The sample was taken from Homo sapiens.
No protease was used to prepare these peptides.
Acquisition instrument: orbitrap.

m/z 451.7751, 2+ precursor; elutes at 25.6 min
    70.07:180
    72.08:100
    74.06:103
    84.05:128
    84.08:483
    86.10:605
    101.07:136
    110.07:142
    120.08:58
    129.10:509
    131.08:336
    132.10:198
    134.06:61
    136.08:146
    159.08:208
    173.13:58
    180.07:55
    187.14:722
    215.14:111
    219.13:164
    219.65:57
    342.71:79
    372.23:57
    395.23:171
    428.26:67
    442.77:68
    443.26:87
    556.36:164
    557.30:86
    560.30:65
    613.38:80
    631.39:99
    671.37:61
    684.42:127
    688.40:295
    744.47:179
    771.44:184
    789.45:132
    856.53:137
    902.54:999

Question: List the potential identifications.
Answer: SALRKQSL (firm)

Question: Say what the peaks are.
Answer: p 902.54; imm. L/I 86.10; imm. K-NH3 84.08; a2 131.08; b2 159.08; y1 132.10; b7 771.44; y6 744.47; b5 556.36; y2 219.13; imm. Q 101.07; imm. Q-NH3 84.05; b6 684.42; y5 631.39; p-NH3++ 443.26; y5-H2O 613.38; b6++ 342.71; p-H2O++ 442.77; b4 428.26